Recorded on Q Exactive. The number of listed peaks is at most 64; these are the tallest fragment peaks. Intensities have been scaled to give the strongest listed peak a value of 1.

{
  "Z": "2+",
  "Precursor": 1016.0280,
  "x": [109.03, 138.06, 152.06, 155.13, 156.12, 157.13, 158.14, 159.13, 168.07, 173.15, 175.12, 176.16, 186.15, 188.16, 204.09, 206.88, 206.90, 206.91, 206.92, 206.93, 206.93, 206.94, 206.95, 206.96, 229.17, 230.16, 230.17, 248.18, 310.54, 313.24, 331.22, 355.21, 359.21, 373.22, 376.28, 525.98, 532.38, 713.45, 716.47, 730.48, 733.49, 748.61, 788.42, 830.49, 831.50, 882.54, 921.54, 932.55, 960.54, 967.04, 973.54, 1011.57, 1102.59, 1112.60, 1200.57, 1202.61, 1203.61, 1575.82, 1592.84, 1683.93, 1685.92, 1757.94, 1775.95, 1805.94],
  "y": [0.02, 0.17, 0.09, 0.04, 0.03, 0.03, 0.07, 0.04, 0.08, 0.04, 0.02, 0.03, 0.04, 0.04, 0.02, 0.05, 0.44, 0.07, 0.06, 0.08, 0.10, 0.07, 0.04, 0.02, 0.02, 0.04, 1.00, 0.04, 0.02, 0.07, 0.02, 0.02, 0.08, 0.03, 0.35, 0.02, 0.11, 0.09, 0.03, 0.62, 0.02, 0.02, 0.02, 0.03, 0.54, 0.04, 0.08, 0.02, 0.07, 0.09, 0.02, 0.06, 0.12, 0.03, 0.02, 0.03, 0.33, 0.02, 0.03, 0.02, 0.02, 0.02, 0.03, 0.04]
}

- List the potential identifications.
  [+229.1629]-EK[+229.1629]DEC[+57.0215]T[+79.9663]PTRK[+229.1629]
Estimated confidence: firm
Lower-ranked matches: none

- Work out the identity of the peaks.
  whole tag	230.17
y4	730.48
b3	831.50
y1	376.28
b6-H3PO4	1203.61
y2	532.38
y4-NH3	713.45
prec-H3PO4^2	967.04
b1	359.21
b4	960.54
b2	716.47
a1	331.22
internal PTR	355.21
a4	932.55
y6-H3PO4	973.54
y7	1200.57

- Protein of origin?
  U2 snRNP-associated SURP motif-containing protein (U2SURP, O15042), residues 914 to 923.

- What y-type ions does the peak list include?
  y1, y2, y4 and y7.

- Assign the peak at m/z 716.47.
  The peak at m/z 716.47 is assigned to b2, which represents the first 2 residues (EK), charge 1+.